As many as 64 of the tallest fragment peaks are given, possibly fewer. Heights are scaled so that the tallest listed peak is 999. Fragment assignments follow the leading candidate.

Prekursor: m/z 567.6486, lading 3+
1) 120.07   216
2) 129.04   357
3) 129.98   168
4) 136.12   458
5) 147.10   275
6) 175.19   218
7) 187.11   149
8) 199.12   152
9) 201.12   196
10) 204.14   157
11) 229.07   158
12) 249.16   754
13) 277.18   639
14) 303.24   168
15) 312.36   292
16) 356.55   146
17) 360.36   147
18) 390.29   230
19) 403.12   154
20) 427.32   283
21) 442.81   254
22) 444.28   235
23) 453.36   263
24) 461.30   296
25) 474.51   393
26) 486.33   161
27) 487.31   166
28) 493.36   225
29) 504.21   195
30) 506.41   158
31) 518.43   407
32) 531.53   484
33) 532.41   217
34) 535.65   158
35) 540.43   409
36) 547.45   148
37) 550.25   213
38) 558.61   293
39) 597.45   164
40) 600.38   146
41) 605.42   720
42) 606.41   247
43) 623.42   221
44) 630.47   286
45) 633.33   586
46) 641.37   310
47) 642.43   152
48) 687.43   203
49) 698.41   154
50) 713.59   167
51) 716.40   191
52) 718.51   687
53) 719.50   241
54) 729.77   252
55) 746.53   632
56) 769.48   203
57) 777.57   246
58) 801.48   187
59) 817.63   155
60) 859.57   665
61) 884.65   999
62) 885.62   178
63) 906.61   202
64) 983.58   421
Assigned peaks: 147.10 is y1, 204.14 is y2, 303.24 is y3, 360.36 is y4, 461.30 is y5, 518.43 is y6, 605.42 is y7, 718.51 is y8, 817.63 is y9, 427.32 is b4, 540.43 is b5, 641.37 is b6, 769.48 is b8, 884.65 is b9, 442.81 is b9(2+), 983.58 is b10, 444.28 is y5-17, 623.42 is b6-18, 129.04 is a1 or y1-18, 606.41 is y7+i, 642.43 is b6+i, 719.50 is y8+i, 885.62 is b9+i
ID: RGVNLTAGDVLSGTGVGK [99%]
Modifications: none; Theoretical neutral mass: 1699.9217 Da; Precursor mass error: +1.3 ppm; Bonds covered: 13 of 17; From protein: Cyclophilin, putative (TGME49_262520, A0A125YQ35); Taxon: Toxoplasma gondii; Neutral mass: 1699.924 Da; Order not shown by the fragments: R1-N4, A7-G8

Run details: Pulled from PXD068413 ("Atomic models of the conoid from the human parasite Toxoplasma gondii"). The sample was taken from Toxoplasma gondii. Enzymatic digestion was performed using trypsin. Spectra from Orbitrap Eclipse. The fragment scans are low resolution (about ±0.5 m/z).